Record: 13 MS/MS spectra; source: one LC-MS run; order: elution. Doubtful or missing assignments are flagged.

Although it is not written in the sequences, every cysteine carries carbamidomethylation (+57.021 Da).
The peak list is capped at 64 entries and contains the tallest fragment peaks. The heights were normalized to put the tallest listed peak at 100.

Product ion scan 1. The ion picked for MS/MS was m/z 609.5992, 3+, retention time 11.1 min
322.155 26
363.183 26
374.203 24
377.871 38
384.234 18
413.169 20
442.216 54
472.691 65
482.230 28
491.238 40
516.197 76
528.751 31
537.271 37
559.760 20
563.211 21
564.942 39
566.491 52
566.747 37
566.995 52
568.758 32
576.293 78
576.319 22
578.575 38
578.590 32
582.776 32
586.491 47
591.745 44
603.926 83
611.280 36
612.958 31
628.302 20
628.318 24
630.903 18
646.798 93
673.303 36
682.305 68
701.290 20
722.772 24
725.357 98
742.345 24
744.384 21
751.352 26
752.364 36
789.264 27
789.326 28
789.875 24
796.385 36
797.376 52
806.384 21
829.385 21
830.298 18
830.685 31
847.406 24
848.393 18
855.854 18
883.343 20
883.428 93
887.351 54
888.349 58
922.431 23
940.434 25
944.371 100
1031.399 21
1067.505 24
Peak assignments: 576.293 = y6, 887.351 = y9 +GSS[Phospho], 944.371 = y10 +G, 472.691 = y10++, 1031.399 = y11 +S, 516.197 = y11++, 384.234 = b3 +VQR, 725.357 = b6 +PED, 363.183 = b6++, 796.385 = b7 +A, 883.428 = b8 +S, 442.216 = b8++, 940.434 = b9 +G, 374.203 = y4-H2O, 673.303 = y15-H3PO4++, 751.352 = y16-H3PO4++, 855.854 = y17-NH3++, 922.431 = b9-H2O, 603.926 = precursor-NH3+++, 888.349 = y9 isotope
Best hit: VQRPEDASGGSS[Phospho]PSGTSK, probability 0.75; or VQRPEDASGGS[Phospho]SPSGTSK, probability 0.10
Source protein: Ena/VASP-like protein (EVL, Q9UI08)
Position in protein: 235-252

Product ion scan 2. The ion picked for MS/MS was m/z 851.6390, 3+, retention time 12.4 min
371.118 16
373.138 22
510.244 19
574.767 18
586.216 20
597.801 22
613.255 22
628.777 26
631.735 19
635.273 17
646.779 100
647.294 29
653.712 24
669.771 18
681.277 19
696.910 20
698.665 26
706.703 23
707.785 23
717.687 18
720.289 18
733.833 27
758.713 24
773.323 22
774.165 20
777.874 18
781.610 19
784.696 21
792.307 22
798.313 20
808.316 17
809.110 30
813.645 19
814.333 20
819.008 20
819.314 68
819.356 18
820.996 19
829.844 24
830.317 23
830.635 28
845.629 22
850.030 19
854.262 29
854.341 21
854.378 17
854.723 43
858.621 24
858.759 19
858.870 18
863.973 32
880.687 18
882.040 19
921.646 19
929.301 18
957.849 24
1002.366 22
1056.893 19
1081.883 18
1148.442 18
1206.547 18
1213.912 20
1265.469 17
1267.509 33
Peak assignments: 510.244 = y8++, 574.767 = y9++ +E, 758.713 = b12-H2O++, 845.629 = precursor-H2O+++
Best hit: KM[Oxidation]S[Phospho]DDEDDDEEEYGKEEHEK, probability 0.45; or KM[Oxidation]SDDEDDDEEEY[Phospho]GKEEHEK, probability 0.10

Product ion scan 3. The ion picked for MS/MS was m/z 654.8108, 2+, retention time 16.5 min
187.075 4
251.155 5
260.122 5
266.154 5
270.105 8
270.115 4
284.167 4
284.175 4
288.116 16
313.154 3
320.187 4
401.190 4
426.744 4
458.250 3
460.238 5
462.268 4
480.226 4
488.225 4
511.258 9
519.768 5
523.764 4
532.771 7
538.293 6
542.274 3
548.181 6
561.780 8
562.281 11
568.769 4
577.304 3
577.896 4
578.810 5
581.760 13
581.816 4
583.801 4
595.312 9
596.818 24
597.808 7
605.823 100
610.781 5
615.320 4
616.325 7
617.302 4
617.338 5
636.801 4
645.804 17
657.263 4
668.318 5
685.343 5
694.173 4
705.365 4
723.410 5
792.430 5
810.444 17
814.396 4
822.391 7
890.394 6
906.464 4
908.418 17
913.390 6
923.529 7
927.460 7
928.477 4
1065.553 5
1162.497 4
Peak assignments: 284.175 = y2 +HK, 908.418 = y7, 511.258 = y8++ +I, 561.780 = y9++ +T, 187.075 = b2 +AD, 288.116 = b3 +T, 616.325 = b6 +ISK, 1162.497 = b10, 581.760 = b10++, 595.312 = y5-H3PO4, 723.410 = y6-H3PO4, 810.444 = y7-H3PO4, 923.529 = y8-H3PO4, 462.268 = y8-H3PO4++, 610.781 = y10-NH3++, 270.105 = b3-H2O, 685.343 = b7-H3PO4, 814.396 = b8-H3PO4, 927.460 = b9-H3PO4, 532.771 = b10-H3PO4++, 260.122 = a3, 605.823 = precursor-H3PO4++, 645.804 = precursor-H2O++, 562.281 = y9++ isotope
Best hit: ADTISKS[Phospho]ELHK, probability 0.98
Molecular formula: C52H90N15O22P
Precursor error: -4.0 ppm
Source protein: Septin-8 (SEPTIN8, Q92599)
Position in protein: 188-198

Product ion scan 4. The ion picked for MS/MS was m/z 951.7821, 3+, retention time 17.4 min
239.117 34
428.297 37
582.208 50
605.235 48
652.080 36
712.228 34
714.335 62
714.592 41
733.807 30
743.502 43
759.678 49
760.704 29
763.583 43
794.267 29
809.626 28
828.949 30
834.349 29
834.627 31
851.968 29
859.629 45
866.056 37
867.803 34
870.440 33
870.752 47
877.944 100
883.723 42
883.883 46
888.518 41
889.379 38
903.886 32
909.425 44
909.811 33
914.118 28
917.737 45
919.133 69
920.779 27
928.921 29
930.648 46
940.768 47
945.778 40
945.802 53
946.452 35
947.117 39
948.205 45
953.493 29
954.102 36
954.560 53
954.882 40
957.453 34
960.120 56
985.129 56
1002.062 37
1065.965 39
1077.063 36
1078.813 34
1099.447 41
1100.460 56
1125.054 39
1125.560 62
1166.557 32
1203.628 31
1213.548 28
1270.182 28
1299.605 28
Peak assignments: 1203.628 = y11, 877.944 = y16++, 1125.054 = y21++, 239.117 = b2 +TH, 605.235 = b5 +NHD, 1099.447 = b10, 1213.548 = b22++, 828.949 = y16-H3PO4++, 1299.605 = y24-NH3++, 903.886 = b17-H3PO4++, 919.133 = precursor-H3PO4+++, 945.778 = precursor-H2O+++, 1125.560 = y21++ isotope
Best hit: THNHDPQPGDPNSRPSS[Phospho]PKPAQPALK, probability 0.35; or THNHDPQPGDPNS[Phospho]RPSSPKPAQPALK, probability 0.15; or THNHDPQPGDPNSRPS[Phospho]SPKPAQPALK, probability 0.10

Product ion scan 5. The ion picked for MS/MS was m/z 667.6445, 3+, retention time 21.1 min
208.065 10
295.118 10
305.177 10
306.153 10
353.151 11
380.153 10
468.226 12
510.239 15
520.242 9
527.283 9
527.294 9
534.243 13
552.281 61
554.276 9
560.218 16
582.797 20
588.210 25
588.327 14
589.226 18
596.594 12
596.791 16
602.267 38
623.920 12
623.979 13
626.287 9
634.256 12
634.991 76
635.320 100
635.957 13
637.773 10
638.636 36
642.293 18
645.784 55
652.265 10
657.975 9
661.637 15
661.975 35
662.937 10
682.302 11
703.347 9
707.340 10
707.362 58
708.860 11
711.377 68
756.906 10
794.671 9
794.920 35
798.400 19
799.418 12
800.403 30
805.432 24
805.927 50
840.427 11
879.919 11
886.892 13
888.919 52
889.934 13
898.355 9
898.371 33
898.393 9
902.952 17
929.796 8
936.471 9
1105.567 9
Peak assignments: 527.294 = y5, 711.377 = y7 +PS, 798.400 = y8 +S, 552.281 = y11++ +PAH, 707.362 = y15++, 756.906 = y16++ +V, 805.432 = y17++ +P, 888.919 = y18++ +S[Phospho], 638.636 = y19+++ +H, 588.210 = b5, 898.393 = b9, 602.267 = b12++ +PAH, 645.784 = b13++ +S, 879.919 = y18-H2O++, 800.403 = b9-H3PO4, 1105.567 = b12-H3PO4, 596.791 = b13-H3PO4++, 560.218 = a5, 634.991 = precursor-H3PO4+++, 661.637 = precursor-H2O+++, 661.975 = precursor-NH3+++, 306.153 = internal PAH, 635.320 = precursor-H3PO4+++ isotope
Best hit: SHS[Phospho]PVPAAAPAHSPSPASPR, probability 0.65; or S[Phospho]HSPVPAAAPAHSPSPASPR, probability 0.20
Source protein: Kinesin-like protein KIF26B (KIF26B, Q2KJY2)
Position in protein: 1004-1023

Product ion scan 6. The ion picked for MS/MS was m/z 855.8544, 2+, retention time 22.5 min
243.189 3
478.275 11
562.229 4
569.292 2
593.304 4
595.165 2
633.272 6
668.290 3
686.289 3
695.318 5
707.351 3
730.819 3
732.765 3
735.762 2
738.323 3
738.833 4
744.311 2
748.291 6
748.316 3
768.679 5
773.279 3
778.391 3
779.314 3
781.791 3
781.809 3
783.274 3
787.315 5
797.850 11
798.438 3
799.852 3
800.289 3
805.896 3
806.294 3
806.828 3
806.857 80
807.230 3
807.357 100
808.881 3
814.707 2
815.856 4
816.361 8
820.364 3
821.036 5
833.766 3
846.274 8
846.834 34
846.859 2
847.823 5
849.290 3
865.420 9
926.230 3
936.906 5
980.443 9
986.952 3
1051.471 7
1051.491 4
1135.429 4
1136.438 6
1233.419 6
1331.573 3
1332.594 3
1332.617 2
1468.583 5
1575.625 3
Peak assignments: 478.275 = y4, 593.304 = y5 +D, 707.351 = y6 +N, 778.391 = y7 +A, 865.420 = y8 +S, 980.443 = y9 +D, 1051.471 = y10 +A, 787.315 = y15++, 846.274 = b8, 1233.419 = b12, 1331.573 = y13-H3PO4, 1468.583 = y14-H2O, 738.323 = y15-H3PO4++, 562.229 = b6-H3PO4, 633.272 = b7-H3PO4, 748.291 = b8-H3PO4, 1135.429 = b12-H3PO4, 806.857 = precursor-H3PO4++, 846.834 = precursor-H2O++, 807.357 = precursor-H3PO4++ isotope
Best hit: HSGPNS[Phospho]ADSANDGFVR, probability 0.60; or HS[Phospho]GPNSADSANDGFVR, probability 0.40
Source protein: Heterogeneous nuclear ribonucleoprotein F (HNRNPF, P52597)
Position in protein: 99-114

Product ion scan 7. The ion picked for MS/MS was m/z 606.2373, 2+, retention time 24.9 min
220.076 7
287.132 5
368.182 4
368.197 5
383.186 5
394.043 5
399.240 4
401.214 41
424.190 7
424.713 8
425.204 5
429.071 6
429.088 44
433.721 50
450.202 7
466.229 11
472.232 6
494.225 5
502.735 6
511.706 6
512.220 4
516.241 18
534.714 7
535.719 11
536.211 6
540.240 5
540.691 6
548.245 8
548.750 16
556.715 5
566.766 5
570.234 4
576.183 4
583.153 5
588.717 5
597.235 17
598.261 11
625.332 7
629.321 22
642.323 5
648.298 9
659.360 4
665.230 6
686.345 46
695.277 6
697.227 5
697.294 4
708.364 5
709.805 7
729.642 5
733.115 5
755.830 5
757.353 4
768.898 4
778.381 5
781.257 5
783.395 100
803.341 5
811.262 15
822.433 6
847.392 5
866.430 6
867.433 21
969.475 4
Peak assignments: 401.214 = y3 +PER, 516.241 = y4 +D, 629.321 = y5 +L, 686.345 = y6 +G, 783.395 = y7 +P, 429.088 = b3 +CST[Phospho], 583.153 = b5 +PG, 811.262 = b7 +LD, 287.132 = y2-NH3, 866.430 = y8-H3PO4, 433.721 = y8-H3PO4++, 598.261 = b6-H3PO4, 220.076 = a2, 597.235 = precursor-H2O++
Best hit: CST[Phospho]PGLDPER, probability 0.90; or CS[Phospho]TPGLDPER, probability 0.05
Molecular formula: C45H75N14O21PS
Precursor error: -7.3 ppm
Source protein: Methylenetetrahydrofolate reductase (NADPH) (MTHFR, P42898)
Position in protein: 32-41

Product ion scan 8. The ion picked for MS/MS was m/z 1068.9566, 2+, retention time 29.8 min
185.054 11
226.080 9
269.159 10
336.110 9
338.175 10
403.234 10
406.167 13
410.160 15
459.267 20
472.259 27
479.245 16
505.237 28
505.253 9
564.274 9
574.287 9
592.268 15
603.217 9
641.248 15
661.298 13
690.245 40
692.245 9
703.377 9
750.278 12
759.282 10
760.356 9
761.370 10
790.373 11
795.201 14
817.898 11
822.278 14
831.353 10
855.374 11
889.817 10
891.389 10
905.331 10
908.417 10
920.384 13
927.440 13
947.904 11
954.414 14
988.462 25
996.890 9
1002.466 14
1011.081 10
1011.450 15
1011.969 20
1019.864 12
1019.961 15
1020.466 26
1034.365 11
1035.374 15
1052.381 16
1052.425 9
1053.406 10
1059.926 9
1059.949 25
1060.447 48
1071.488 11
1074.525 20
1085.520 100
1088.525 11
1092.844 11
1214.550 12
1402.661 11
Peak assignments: 459.267 = y4, 574.287 = y5 +D, 790.373 = y7 +SE, 988.462 = y9 +PT, 1085.520 = y10 +P, 1214.550 = y11 +E, 1052.381 = b9, 947.904 = y17-NH3++, 410.160 = b4-NH3, 690.245 = b6-NH3, 905.331 = b8-H2O, 954.414 = b9-H3PO4, 1034.365 = b9-H2O, 1035.374 = b9-NH3, 1019.961 = precursor-H3PO4++, 1059.949 = precursor-H2O++, 1060.447 = precursor-NH3++, 1020.466 = precursor-H3PO4++ isotope
Best hit: QPNSLS[Phospho]SEEPPTSEDQVGR, probability 0.45; or QPNS[Phospho]LSSEEPPTSEDQVGR, probability 0.40
Source protein: Rho guanine nucleotide exchange factor 10 (ARHGEF10, O15013)
Position in protein: 195-213

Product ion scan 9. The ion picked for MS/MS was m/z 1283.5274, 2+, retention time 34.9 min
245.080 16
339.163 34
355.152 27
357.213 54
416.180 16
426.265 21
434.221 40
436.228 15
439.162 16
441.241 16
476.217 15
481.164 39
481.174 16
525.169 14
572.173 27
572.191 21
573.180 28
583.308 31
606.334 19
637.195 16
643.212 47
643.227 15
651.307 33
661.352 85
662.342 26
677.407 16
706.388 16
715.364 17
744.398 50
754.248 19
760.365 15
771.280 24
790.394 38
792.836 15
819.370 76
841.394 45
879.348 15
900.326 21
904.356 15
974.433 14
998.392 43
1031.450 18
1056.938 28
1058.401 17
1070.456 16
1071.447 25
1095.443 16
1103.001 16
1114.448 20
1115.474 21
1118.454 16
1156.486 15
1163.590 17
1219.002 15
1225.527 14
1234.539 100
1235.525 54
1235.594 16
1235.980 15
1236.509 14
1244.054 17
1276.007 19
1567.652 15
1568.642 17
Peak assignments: 434.221 = y4, 661.352 = y6 +VQ, 790.394 = y7 +E, 357.213 = b3 +KLD, 583.308 = b5 +PE, 841.394 = b7 +EE, 1071.447 = b9 +DD, 1058.401 = b17-NH3++, 1234.539 = precursor-H3PO4++, 416.180 = internal QSEA
Best hit: KLDPEEEDDS[Phospho]FNNYEVQSEAK, probability 0.85
Molecular formula: C105H157N26O47P
Precursor error: -1.2 ppm
Source protein: Calcineurin-binding protein cabin-1 (CABIN1, Q9Y6J0)
Position in protein: 424-444

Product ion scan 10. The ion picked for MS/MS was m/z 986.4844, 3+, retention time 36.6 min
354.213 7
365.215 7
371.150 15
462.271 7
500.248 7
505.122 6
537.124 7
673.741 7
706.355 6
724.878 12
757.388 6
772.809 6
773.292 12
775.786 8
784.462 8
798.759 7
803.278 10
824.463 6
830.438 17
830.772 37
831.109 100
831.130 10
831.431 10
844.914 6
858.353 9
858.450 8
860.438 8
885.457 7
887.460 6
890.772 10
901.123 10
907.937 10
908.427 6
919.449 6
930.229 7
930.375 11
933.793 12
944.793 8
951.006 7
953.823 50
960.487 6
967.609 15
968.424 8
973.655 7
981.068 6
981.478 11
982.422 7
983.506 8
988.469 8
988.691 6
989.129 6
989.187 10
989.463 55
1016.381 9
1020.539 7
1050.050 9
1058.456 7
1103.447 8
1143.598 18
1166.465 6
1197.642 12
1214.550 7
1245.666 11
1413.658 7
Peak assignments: 1143.598 = y10, 724.878 = y13++ +APH, 1050.050 = y19++, 933.793 = y25+++, 1058.456 = b10, 907.937 = b17++, 960.487 = b10-H3PO4, 953.823 = precursor-H3PO4+++
Best hit: ASET[Phospho]PPPVAQPKPEAPHPGLETTLQER, probability 0.45; or AS[Phospho]ETPPPVAQPKPEAPHPGLETTLQER, probability 0.15

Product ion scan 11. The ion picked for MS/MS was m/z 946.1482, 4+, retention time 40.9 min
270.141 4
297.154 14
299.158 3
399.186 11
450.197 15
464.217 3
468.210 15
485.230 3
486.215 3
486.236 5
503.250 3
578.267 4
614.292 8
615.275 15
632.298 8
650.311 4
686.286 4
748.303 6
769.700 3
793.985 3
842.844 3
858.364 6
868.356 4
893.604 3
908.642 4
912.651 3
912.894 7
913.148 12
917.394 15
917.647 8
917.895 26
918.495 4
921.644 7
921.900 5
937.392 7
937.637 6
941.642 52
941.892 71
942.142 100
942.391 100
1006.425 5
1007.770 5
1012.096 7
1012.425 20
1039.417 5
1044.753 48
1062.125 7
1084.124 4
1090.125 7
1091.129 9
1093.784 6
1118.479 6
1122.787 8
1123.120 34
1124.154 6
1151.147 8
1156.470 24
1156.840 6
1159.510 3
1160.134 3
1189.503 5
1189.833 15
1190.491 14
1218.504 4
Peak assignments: 578.267 = y4, 1044.753 = y26+++, 1093.784 = y27+++ +F, 1122.787 = y28+++ +S, 1156.470 = y29+++ +T, 1189.503 = y30+++ +V, 1218.504 = y31+++ +S, 503.250 = b5, 650.311 = b6 +F, 297.154 = b3-H2O, 399.186 = b4-NH3, 485.230 = b5-H2O, 486.215 = b5-NH3, 632.298 = b6-H2O, 921.644 = precursor-H3PO4++++, 941.642 = precursor-H2O++++, 941.892 = precursor-NH3++++, 921.900 = precursor-H3PO4++++ isotope, 942.142 = precursor-NH3++++ isotope, 942.391 = precursor-NH3++++ 2nd isotope, 1189.833 = y30+++ isotope
Best hit: QSVTSFPDADAFHHQVHDDDLLSSS[Phospho]EEECKDR, probability 0.35; or QSVTSFPDADAFHHQVHDDDLLS[Phospho]SSEEECKDR, probability 0.30; or QSVTSFPDADAFHHQVHDDDLLSS[Phospho]SEEECKDR, probability 0.25
Source protein: Emerin (EMD, P50402)
Position in protein: 119-150

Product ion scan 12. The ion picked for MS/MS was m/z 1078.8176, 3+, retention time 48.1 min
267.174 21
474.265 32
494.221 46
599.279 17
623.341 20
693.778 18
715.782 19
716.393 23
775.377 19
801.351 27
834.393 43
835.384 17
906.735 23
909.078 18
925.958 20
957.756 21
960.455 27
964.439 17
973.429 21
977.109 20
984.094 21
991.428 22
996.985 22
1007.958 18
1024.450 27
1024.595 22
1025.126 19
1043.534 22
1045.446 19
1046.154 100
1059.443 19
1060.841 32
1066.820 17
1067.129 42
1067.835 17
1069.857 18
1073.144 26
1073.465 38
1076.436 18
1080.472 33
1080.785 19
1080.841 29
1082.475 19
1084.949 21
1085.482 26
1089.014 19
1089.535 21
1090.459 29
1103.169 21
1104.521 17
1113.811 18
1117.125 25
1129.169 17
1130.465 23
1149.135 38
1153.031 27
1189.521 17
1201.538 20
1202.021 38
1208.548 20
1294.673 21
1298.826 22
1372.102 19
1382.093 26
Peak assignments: 474.265 = y4, 716.393 = y6 +EL, 960.455 = y8 +ED, 1073.465 = b19++, 1201.538 = y10-NH3, 801.351 = y14-NH3++, 1089.014 = b20-H3PO4++, 1372.102 = b24-H2O++, 1046.154 = precursor-H3PO4+++, 1073.144 = precursor-NH3+++
Best hit: IAES[Phospho]HLQSISNLNENQASEEEDELGELR, probability 0.30; or IAESHLQSISNLNENQAS[Phospho]EEEDELGELR, probability 0.20; or IAESHLQS[Phospho]ISNLNENQASEEEDELGELR, probability 0.10

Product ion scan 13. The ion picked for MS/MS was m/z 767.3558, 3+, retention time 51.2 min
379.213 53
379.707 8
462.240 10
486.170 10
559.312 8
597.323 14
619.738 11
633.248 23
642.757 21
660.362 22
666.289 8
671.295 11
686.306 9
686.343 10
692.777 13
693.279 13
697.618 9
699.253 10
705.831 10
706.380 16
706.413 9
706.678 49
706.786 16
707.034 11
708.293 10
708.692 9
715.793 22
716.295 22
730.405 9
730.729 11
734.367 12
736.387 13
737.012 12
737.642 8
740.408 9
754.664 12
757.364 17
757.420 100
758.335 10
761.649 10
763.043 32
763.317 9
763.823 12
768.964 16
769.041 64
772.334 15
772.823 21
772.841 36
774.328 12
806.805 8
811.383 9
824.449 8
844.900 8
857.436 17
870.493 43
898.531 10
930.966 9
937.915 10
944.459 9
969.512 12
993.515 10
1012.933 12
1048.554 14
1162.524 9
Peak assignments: 660.362 = y6, 757.420 = y7 +P, 379.213 = y7++, 870.493 = y8 +L, 730.405 = y13++, 715.793 = b12++, 772.334 = b13++ +L, 740.408 = y7-NH3, 633.248 = b11-H2O++, 706.786 = b12-H2O++, 763.317 = b13-H2O++, 763.823 = b13-NH3++, 716.295 = b12++ isotope
Best hit: S[Phospho]QSFSHSIQNSFLPPSSITR, probability 0.35; or SQSFSHS[Phospho]IQNSFLPPSSITR, probability 0.10; or SQS[Phospho]FSHSIQNSFLPPSSITR, probability 0.05

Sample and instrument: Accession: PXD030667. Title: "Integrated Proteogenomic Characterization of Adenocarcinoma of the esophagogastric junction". The sample was taken from Homo sapiens. Protease used: trypsin. Instrument = autoflex.